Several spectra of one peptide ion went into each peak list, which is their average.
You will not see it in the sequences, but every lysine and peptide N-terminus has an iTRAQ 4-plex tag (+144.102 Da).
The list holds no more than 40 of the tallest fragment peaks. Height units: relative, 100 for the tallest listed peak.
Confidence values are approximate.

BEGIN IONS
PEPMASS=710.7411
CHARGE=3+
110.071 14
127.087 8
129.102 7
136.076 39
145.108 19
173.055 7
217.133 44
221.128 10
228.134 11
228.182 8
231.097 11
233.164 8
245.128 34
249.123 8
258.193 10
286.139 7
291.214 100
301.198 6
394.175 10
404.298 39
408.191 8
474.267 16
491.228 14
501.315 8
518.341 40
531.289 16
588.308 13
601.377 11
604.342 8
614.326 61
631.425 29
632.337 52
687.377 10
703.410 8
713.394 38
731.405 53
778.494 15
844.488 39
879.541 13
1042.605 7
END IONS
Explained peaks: y1 +K (291.214) | y2 +I (404.298) | y3 +N (518.341) | y4 +L (631.425) | y5 +F (778.494) | y6 +T (879.541) | y7 +Y (1042.605) | b1 +L (258.193) | b3 +SE (474.267) | b4 +G (531.289) | b5 +T (632.337) | b6 +V (731.405) | b7 +L (844.488) | y3-NH3 (501.315) | b5-H2O (614.326) | b6-H2O (713.394) | a5 (604.342) | a6 (703.410) | int(PF-CO) (217.133) | int(TF-CO) (221.128) | int(LN) (228.134) | int(PF) (245.128) | int(TF) (249.123) | int(PFY) (408.191) | immonium Y (136.076) | tag ion (145.108)
Interpretation: LSEGTVLPFYTFLNIK
Conf.: high, 99%
Residues whose order the peaks leave open: S2-E3, P8-F9

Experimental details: Taxonomy: Plasmodium falciparum. Precursors were fragmented using HCD.